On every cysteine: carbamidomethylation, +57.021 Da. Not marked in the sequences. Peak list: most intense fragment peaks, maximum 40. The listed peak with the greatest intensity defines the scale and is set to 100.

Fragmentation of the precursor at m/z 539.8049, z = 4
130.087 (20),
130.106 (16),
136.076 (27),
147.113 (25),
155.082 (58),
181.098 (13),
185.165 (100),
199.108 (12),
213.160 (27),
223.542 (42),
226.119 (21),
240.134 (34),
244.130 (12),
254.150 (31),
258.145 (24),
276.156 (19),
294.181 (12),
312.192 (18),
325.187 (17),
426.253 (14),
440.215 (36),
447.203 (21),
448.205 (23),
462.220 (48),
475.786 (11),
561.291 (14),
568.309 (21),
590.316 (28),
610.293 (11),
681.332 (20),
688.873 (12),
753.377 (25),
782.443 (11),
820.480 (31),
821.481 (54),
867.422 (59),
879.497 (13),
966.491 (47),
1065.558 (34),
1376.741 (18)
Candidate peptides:
1. VIPGVADKPTIVVNYKGEEK: 0.99
Modifications: none | Chemical formula: C98H162N24O30 | Calculated monoisotopic mass: 2155.1889 Da | Precursor error: +0.8 ppm | Matched intensity: 69% | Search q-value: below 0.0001 | Source protein: Heat shock cognate 70 kDa protein (KK1_010010, A0A151TUP6) | Position in protein: 97-116 | Taxon: Cajanus cajan | Measured neutral mass: 2155.190 Da
What each peak is: {"147.113": "y1", "276.156": "y2", "462.220": "y4", "590.316": "y5", "753.377": "y6", "867.422": "y7", "966.491": "y8", "1065.558": "y9", "1376.741": "y12", "688.873": "y12(2+)", "213.160": "b2", "130.087": "y1-NH3", "258.145": "y2-H2O", "185.165": "a2", "155.082": "int. PG", "181.098": "int. PT-H2O", "199.108": "int. PT", "244.130": "int. DK", "254.150": "int. PGV", "294.181": "int. PTI-H2O", "312.192": "int. PTI", "325.187": "int. PGVA", "440.215": "int. PGVAD", "568.309": "int. PGVADK", "136.076": "imm(Y)"}

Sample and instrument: In terms of species, the sample is from Cajanus cajan. Conditions of this sample: material: leaf. The proteins underwent trypsin digestion. Which instrument? Q Exactive HF.